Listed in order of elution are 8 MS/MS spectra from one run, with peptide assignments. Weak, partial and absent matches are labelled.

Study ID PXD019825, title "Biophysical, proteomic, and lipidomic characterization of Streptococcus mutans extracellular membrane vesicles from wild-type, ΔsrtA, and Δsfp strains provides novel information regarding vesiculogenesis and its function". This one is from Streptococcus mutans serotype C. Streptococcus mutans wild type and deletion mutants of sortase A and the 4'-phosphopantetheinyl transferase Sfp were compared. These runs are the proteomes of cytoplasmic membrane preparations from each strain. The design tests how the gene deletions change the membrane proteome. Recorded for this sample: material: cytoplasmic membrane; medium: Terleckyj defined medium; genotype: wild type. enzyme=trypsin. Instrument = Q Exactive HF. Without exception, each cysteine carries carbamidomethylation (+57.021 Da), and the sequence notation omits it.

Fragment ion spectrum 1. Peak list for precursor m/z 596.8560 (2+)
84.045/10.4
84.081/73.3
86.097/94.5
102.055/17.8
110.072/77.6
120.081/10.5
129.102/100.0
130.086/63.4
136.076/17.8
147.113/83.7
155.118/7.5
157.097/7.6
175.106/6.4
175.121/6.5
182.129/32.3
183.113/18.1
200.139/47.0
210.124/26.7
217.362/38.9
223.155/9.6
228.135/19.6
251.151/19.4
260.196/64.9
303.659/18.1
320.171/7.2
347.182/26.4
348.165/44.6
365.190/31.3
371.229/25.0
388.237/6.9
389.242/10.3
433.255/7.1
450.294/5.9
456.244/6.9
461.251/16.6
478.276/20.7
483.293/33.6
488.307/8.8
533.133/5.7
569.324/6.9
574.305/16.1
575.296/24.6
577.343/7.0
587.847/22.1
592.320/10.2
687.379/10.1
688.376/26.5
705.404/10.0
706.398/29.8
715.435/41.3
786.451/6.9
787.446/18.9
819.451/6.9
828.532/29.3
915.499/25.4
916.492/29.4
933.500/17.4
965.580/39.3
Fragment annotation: 147.113 y1, 260.196 y2, 389.242 y3, 488.307 y4, 715.435 y6, 965.580 y8, 483.293 y8^2+, 228.135 b2, 365.190 b3, 478.276 b4, 592.320 b5, 705.404 b6, 129.102 y1-H2O, 130.086 y1-NH3, 371.229 y3-H2O, 210.124 b2-H2O, 347.182 b3-H2O, 348.165 b3-NH3, 461.251 b4-NH3, 574.305 b5-H2O, 575.296 b5-NH3, 688.376 b6-NH3, 787.446 b7-NH3, 915.499 b8-H2O, 916.492 b8-NH3, 200.139 a2, 587.847 parent-H2O^2+, 223.155 HI-CO internal, 251.151 HI internal, 456.244 NIVE internal, 84.045 imm E-H2O, 84.081 imm K-NH3, 86.097 imm L/I, 102.055 imm E, 110.072 imm H
Best hit: QVHINIVEIK (99%)
Source protein: Small ribosomal subunit protein uS3 (rpsC, P59186); Location: 97-106; Protein's organism: Streptococcus mutans; Neutral mass: 1191.697 Da

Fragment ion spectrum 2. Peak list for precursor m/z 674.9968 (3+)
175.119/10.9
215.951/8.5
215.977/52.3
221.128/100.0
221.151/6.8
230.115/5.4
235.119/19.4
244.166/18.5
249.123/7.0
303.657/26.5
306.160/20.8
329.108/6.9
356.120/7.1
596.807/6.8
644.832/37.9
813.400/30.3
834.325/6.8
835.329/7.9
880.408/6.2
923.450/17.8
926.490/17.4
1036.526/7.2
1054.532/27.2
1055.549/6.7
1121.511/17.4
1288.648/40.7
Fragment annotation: 175.119 y1, 306.160 y2, 813.400 y6, 926.490 y7, 1054.532 y8, 1288.648 y10, 644.832 y10^2+, 249.123 b2, 1036.526 y8-H2O, 221.128 a2, 235.119 PH internal
Best hit: TFDNGSIPHQIHLQEMR (90%)
Source protein: CRISPR-associated endonuclease Cas9 (cas9, Q8DTE3); Location: 404-420; Protein's organism: Streptococcus mutans; Neutral mass: 2021.969 Da

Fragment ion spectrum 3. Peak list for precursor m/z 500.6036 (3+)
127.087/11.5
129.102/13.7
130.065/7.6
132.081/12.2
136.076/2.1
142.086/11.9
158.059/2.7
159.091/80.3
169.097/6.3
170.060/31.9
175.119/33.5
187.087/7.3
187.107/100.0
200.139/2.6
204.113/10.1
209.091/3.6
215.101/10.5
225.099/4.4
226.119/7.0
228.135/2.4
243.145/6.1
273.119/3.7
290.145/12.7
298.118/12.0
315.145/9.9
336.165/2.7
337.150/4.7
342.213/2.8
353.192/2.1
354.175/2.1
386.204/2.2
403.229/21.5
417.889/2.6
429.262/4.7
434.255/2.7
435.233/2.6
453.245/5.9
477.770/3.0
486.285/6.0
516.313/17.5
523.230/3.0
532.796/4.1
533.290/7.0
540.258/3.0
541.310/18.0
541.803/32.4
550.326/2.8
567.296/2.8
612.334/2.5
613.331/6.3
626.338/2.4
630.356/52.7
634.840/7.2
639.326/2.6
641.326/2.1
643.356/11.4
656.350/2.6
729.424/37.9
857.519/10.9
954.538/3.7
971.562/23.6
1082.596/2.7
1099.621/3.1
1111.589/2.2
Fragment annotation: 175.119 y1, 290.145 y2, 403.229 y3, 516.313 y4, 435.233 b7^2+, 273.119 y2-NH3, 386.204 y3-NH3, 613.331 y5-H2O, 954.538 y8-H2O, 477.770 y8-H2O^2+, 1082.596 y9-H2O, 541.803 y9-H2O^2+, 634.840 y10-H2O^2+, 342.213 NKV internal, 159.091 imm W
Best hit: NVWQNKVDLIDR (90%)
Source protein: Nicotinate phosphoribosyltransferase (IGS65_005590, A0AAX1K0Z5); Location: 463-474; Protein's organism: Streptococcus mutans; Neutral mass: 1498.789 Da

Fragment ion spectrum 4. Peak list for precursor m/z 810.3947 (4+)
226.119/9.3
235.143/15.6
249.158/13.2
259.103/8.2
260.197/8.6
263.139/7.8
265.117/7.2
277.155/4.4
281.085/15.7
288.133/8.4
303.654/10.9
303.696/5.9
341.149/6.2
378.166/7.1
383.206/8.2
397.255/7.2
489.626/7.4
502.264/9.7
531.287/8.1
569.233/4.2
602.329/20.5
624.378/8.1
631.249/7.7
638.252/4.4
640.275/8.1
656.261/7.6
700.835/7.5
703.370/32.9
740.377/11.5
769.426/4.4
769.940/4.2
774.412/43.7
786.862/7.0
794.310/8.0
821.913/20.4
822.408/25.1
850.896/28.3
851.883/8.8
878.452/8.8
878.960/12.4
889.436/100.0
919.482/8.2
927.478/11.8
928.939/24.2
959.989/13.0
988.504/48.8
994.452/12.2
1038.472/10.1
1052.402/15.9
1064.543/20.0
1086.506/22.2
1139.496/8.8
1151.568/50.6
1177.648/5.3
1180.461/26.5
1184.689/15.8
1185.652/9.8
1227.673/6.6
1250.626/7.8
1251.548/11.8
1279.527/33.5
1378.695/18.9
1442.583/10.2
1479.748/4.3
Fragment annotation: 260.197 y2, 397.255 y3, 624.378 y5, 927.478 y8, 1064.543 y9, 1177.648 y10, 1479.748 y13, 740.377 y13^2+, 821.913 y14^2+, 878.452 y15^2+, 959.989 y16^2+, 502.264 b4, 383.206 b3-H2O, 1139.496 b10-H2O, 822.408 y14^2+ iso1, 878.960 y15^2+ iso1
Best hit: LTWTPQDNNSYYLYSSQIHSTDLNHLK (90%)
Source protein: YfhO family protein (IGS65_007115, A0AAX1K1C3); Location: 729-755; Protein's organism: Streptococcus mutans; Neutral mass: 3237.550 Da

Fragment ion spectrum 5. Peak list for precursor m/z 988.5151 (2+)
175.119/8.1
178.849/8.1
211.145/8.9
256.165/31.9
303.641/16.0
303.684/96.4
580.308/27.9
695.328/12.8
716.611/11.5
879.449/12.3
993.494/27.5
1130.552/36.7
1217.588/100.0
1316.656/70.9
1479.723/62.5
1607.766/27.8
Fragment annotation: 175.119 y1, 580.308 y4, 695.328 y5, 879.449 y7, 993.494 y8, 1130.552 y9, 1217.588 y10, 1316.656 y11, 1479.723 y12, 1607.766 y13, 256.165 b3
Best hit: VGVLQYVSHNALDEIYR (99%)
Source protein: ABC transporter substrate-binding protein (IGS65_001420, A0AAX1K2Z9); Location: 41-57; Protein's organism: Streptococcus mutans; Neutral mass: 1975.016 Da

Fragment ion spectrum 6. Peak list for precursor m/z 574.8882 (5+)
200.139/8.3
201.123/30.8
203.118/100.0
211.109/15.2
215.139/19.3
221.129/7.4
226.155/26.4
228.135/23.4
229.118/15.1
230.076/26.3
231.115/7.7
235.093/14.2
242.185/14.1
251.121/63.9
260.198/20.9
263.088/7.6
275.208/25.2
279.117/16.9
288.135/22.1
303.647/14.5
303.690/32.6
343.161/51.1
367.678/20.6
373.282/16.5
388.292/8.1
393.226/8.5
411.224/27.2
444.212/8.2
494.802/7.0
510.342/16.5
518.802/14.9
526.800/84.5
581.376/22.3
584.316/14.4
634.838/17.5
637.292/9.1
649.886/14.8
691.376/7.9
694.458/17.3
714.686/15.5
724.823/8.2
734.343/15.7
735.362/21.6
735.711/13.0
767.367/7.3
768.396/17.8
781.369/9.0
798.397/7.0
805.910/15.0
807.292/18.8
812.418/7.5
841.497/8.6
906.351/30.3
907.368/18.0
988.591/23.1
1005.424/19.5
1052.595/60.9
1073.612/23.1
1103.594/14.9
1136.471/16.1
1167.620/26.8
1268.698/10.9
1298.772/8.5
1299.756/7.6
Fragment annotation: 275.208 y2, 388.292 y3, 1073.612 y9, 1298.772 y11, 649.886 y11^2+, 768.396 y19^3+, 288.135 b3-H2O
Best hit: GTFMMVFDHYEDVPKSVQEEIIKK (60%)
Neutral mass: 2869.405 Da
Likely co-fragmented peptide: INDLTDPNM[+15.9949]LAHLLK [z=3] - 228.135 b2, 260.198 y2, 343.161 b3, 373.282 y3, 510.342 y4, 581.376 y5, 694.458 y6, 841.497 y7, 1052.595 y9, 1167.620 y10

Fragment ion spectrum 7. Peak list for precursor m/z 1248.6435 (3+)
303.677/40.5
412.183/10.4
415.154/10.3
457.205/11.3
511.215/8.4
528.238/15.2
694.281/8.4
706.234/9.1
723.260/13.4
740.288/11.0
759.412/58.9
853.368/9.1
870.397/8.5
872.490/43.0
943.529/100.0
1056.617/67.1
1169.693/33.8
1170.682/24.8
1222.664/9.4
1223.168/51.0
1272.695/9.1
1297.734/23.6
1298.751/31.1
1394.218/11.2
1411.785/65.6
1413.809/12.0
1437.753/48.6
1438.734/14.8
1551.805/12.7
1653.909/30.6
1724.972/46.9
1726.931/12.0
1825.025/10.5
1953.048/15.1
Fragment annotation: 759.412 y6, 872.490 y7, 943.529 y8, 1056.617 y9, 1169.693 y10, 1297.734 y11, 1411.785 y12, 1653.909 y14, 1724.972 y15, 1222.664 y21^2+, 457.205 b4, 528.238 b5, 870.397 b8, 511.215 b5-NH3, 740.288 b7-NH3, 853.368 b8-NH3, 415.154 DNNA internal, 1223.168 y21^2+ iso1
Best hit: LDNNADNLSDQVSYQLEVANKNQLLAINQQLTR picked at isotope +1 (90%)
Neutral mass: 3742.909 Da (M+1 peak)

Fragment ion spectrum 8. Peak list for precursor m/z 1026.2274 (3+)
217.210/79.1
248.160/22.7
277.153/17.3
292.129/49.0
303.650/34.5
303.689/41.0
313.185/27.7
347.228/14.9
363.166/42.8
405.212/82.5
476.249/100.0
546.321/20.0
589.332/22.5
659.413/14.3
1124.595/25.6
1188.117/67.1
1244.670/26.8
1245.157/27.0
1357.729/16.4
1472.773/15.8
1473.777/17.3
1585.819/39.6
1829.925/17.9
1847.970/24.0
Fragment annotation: 248.160 y2, 347.228 y3, 546.321 y5, 659.413 y6, 1357.729 y12, 1472.773 y13, 1847.970 y16, 1188.117 y22^2+, 1244.670 y23^2+, 277.153 b2, 405.212 b3, 476.249 b4, 589.332 b5, 1473.777 y27-NH3^2+, 292.129 YQ internal, 313.185 QAI internal, 363.166 YQA internal
Best hit: IYQAILGAAQTVYVLDDALRQDLAQVTK (90%)
Source protein: ATP-cone domain-containing protein (IGS65_003270, A0AAX1K463); Location: 18-45; Protein's organism: Streptococcus mutans; Neutral mass: 3075.660 Da